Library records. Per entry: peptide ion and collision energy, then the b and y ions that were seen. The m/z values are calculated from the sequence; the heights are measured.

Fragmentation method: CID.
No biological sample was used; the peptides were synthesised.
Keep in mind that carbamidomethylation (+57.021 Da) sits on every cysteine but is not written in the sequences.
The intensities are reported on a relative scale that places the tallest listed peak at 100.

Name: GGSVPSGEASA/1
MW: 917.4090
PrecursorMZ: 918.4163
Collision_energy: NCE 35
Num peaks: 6
485.2354 2 b(6)
618.2729 100 y(7)
671.2995 5 b(8)
717.3414 4 y(8)
742.3366 9 b(9)
829.3687 11 b(10)

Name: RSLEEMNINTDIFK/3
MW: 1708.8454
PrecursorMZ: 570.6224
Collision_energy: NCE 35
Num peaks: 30
243.6372 1 b(4)++
294.1812 11 y(2)
308.1585 1 b(5)++
357.2245 3 b(3)
369.1951 6 y(6)++
373.6787 10 b(6)++
407.2653 4 y(3)
425.7371 16 y(7)++
430.7002 35 b(7)++
482.7585 17 y(8)++
486.2671 8 b(4)
487.2422 73 b(8)++
522.2922 9 y(4)
544.2637 19 b(9)++
548.2788 9 y(9)++
594.7875 6 b(10)++
612.8001 2 y(10)++
615.3097 33 b(5)
623.3399 20 y(5)
652.3010 8 b(11)++
677.3214 2 y(11)++
708.8430 8 b(12)++
733.8634 3 y(12)++
737.3828 100 y(6)
746.3502 20 b(6)
782.3772 17 b(13)++
850.4669 19 y(7)
860.3931 40 b(7)
964.5098 12 y(8)
973.4772 4 b(8)

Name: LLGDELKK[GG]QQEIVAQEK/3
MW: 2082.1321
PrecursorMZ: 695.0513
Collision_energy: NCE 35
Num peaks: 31
227.1754 3 b(2)
276.1554 1 y(2)
284.1969 1 b(3)
399.2238 3 b(4)
404.2140 1 y(3)
472.7560 1 y(8)++
475.2511 8 y(4)
506.2953 2 b(8)++
528.2664 4 b(5)
570.3246 5 b(9)++
574.3195 10 y(5)
634.3539 8 b(10)++
641.3505 4 b(6)
657.8542 11 y(10)++
687.4036 8 y(6)
721.9017 10 y(11)++
755.4172 4 b(12)++
769.4454 2 b(7)
778.4437 8 y(12)++
804.9514 6 b(13)++
816.4462 10 y(7)
840.4700 2 b(14)++
842.9650 7 y(13)++
900.4785 5 y(14)++
904.4993 3 b(15)++
928.9893 100 y(15)++
944.5048 5 y(8)
969.0206 2 b(16)++
985.5313 7 y(16)++
1011.5833 1 b(8)
1139.6418 1 b(9)

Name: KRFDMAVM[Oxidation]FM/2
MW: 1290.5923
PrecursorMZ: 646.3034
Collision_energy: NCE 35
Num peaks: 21
285.2033 2 b(2)
297.1267 15 y(2)
375.1918 1 b(6)++
424.7260 3 b(7)++
432.2718 3 b(3)
444.1621 24 y(3)
498.2437 32 b(8)++
543.2305 6 y(4)
547.2987 31 b(4)
571.7779 33 b(9)++
582.2559 5 y(9)++
614.2676 100 y(5)
678.3392 11 b(5)
745.3082 14 y(6)
749.3763 16 b(6)
848.4447 55 b(7)
860.3351 1 y(7)
995.4801 26 b(8)
1007.4035 1 y(8)
1142.5486 1 b(9)
1163.5046 2 y(9)

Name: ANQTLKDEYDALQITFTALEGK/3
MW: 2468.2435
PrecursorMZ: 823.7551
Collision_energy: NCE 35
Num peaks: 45
333.1768 10 y(3)
415.1936 2 b(4)
446.2609 16 y(4)
490.2766 2 y(9)++
517.2980 19 y(5)
528.2776 7 b(5)
554.3058 8 y(10)++
589.7698 7 b(10)++
610.8479 6 y(11)++
618.3457 28 y(6)
625.2884 26 b(11)++
646.3665 6 y(12)++
656.3726 6 b(6)
681.8304 21 b(12)++
703.8799 3 y(13)++
745.8597 70 b(13)++
765.4141 53 y(7)
771.3995 8 b(7)
785.4116 8 y(14)++
802.4017 91 b(14)++
849.9329 1 y(15)++
852.9256 36 b(15)++
866.4618 100 y(8)
900.4421 6 b(8)
907.4464 4 y(16)++
926.4598 10 b(16)++
971.4938 3 y(17)++
976.9836 16 b(17)++
979.5459 56 y(9)
1012.5022 44 b(18)++
1028.0359 3 y(18)++
1063.5055 4 b(9)
1069.0442 37 b(19)++
1078.5597 2 y(19)++
1107.6045 36 y(10)
1133.5656 55 b(20)++
1142.5890 3 y(20)++
1162.0763 7 b(21)++
1178.5323 6 b(10)
1199.6105 2 y(21)++
1220.6885 2 y(11)
1249.5696 10 b(11)
1291.7256 2 y(12)
1362.6536 13 b(12)
1490.7122 1 b(13)

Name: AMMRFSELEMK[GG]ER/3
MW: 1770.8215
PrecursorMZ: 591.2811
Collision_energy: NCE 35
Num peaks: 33
175.1190 7 y(1)
203.0849 3 b(2)
273.6534 3 y(3)++
304.1616 30 y(2)
319.1511 1 b(5)++
339.1736 24 y(4)++
362.6671 2 b(6)++
403.6949 7 y(5)++
427.1884 6 b(7)++
460.2369 33 y(6)++
483.7304 18 b(8)++
490.2265 11 b(4)
524.7582 7 y(7)++
546.2994 72 y(3)
548.2517 39 b(9)++
568.2742 14 y(8)++
613.7720 4 b(10)++
637.2949 5 b(5)
641.8085 3 y(9)++
677.3399 100 y(4)
719.8590 6 y(10)++
724.3269 10 b(6)
734.8409 17 b(11)++
785.3793 38 y(11)++
799.3622 10 b(12)++
806.3825 56 y(5)
850.8995 4 y(12)++
853.3695 51 b(7)
919.4666 7 y(6)
966.4536 37 b(8)
1048.5092 1 y(7)
1095.4962 27 b(9)
1226.5366 6 b(10)

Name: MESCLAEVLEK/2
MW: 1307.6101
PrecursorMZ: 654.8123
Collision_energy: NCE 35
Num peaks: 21
261.0904 21 b(2)
276.1554 6 y(2)
348.1224 5 b(3)
389.2395 14 y(3)
481.2548 3 y(8)++
488.3079 15 y(4)
508.1530 7 b(4)
524.7708 11 y(9)++
589.2921 4 y(10)++
617.3505 19 y(5)
621.2371 14 b(5)
688.3876 38 y(6)
692.2742 8 b(6)
801.4716 22 y(7)
821.3168 8 b(7)
920.3852 12 b(8)
961.5023 17 y(8)
1033.4692 9 b(9)
1048.5343 100 y(9)
1162.5118 8 b(10)
1177.5769 9 y(10)

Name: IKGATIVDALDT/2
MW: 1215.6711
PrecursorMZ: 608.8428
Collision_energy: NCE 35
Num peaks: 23
235.0925 9 y(2)
242.1863 2 b(2)
348.1765 3 y(3)
370.2449 3 b(4)
399.7396 3 b(8)++
419.2137 4 y(4)
435.2582 3 b(9)++
471.2926 7 b(5)
491.8002 4 b(10)++
534.2406 14 y(5)
549.3137 100 b(11)++
552.3008 4 y(11)++
584.3766 18 b(6)
633.3090 11 y(6)
683.4450 33 b(7)
746.3931 4 y(7)
798.4720 12 b(8)
847.4407 3 y(8)
869.5091 17 b(9)
975.4993 5 y(10)
982.5931 37 b(10)
1097.6201 9 b(11)
1103.5942 1 y(11)

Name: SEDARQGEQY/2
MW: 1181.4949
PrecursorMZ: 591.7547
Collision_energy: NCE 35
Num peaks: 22
182.0812 6 y(1)
217.0819 6 b(2)
310.1397 9 y(2)
332.1089 6 b(3)
344.1565 4 b(6)++
403.1460 9 b(4)
426.2039 4 y(7)++
437.1885 13 b(8)++
439.1823 3 y(3)
483.7174 19 y(8)++
496.2038 9 y(4)
501.2178 81 b(9)++
548.2387 8 y(9)++
559.2471 100 b(5)
624.2624 9 y(5)
687.3057 12 b(6)
744.3271 9 b(7)
780.3635 10 y(6)
851.4006 9 y(7)
873.3697 40 b(8)
966.4276 18 y(8)
1001.4283 10 b(9)